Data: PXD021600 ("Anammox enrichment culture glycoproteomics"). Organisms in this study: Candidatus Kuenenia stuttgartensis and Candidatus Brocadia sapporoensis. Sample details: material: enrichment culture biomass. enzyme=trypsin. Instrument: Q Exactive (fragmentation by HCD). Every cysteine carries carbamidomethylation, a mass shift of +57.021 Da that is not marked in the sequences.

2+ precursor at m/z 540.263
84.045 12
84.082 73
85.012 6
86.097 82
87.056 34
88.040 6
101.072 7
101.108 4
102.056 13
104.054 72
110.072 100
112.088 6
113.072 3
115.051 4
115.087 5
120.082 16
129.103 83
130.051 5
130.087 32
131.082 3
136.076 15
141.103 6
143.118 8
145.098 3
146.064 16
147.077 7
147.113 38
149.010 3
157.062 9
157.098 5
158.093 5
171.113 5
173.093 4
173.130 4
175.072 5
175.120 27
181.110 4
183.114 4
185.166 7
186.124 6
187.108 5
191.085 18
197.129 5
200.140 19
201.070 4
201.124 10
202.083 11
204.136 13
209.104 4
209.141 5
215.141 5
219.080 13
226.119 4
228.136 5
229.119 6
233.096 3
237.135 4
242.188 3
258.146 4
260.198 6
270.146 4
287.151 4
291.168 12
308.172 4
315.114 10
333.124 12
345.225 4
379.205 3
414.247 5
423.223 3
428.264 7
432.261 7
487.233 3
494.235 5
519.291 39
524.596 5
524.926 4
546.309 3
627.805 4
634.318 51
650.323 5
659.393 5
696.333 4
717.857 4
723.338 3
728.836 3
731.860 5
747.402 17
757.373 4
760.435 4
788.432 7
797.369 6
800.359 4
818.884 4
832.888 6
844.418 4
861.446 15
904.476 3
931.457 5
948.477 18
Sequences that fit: {"MSNIDSSGIR": "99%"}
PTMs: none
Calculated mass: 1078.5077 Da
Intensity explained: 38%
Backbone bonds with an ion: 8 of 9
Observed mass: 1078.511 Da
Order not fixed by the main ion series: G8-I9
Assigned peaks: y1 = 175.120 | y3 = 345.225 | y4 = 432.261 | y5 = 519.291 | y6 = 634.318 | y7 = 747.402 | y8 = 861.446 | y9 = 948.477 | b2 = 219.080 | b3 = 333.124 | y1-NH3 = 158.093 | y4-H2O = 414.247 | y8-NH3 = 844.418 | y9-NH3 = 931.457 | b2-H2O = 201.070 | b3-H2O = 315.114 | a2 = 191.085 | internal SGI = 258.146 | imm(L/I) = 86.097 | imm(N) = 87.056 | imm(D) = 88.040 | imm(M) = 104.054 | imm(R-NH3) = 112.088